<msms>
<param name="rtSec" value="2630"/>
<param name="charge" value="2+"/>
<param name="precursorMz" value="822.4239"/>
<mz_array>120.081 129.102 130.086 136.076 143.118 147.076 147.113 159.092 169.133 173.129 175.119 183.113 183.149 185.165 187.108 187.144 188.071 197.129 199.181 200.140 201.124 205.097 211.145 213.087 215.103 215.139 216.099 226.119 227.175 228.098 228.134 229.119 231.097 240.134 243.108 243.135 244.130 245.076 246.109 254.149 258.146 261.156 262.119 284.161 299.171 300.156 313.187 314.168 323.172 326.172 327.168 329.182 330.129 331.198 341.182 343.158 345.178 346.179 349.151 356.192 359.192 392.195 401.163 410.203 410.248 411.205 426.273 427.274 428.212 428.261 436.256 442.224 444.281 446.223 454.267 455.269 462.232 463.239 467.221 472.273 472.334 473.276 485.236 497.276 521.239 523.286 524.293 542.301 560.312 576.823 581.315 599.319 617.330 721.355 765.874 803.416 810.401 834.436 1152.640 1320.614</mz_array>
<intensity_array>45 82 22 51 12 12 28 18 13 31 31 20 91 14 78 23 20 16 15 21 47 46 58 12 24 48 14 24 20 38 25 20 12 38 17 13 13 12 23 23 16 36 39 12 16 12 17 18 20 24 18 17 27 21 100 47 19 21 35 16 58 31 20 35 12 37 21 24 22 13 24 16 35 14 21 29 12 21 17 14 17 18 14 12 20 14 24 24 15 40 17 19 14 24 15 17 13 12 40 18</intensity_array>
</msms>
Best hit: LPIDENQLSLEMNK, probability 90%
Mods: none; Chemical formula: C70H118N18O25S; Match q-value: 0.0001; Organism: Mus musculus; Termini: one end was not made by the enzyme; Residues the ladder does not order: D4-Q7, S9-L10
Marked peaks:
| m/z | ion |
|---|---|
| 147.113 | y1 |
| 261.156 | y2 |
| 392.195 | y3 |
| 521.239 | y4 |
| 721.355 | y6 |
| 834.436 | y7 |
| 1320.614 | y11 |
| 765.874 | y13(2+) |
| 211.145 | b2 |
| 810.401 | b7 |
| 129.102 | y1-H2O |
| 130.086 | y1-NH3 |
| 244.130 | y2-NH3 |
| 183.149 | a2 |

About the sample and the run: This sample is of Mus musculus origin. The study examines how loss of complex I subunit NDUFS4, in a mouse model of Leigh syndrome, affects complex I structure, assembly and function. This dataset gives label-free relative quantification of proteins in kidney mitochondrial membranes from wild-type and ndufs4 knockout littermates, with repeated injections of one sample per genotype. Proteins were subjected to digestion with trypsin. Instrument: Q Exactive HF, HCD.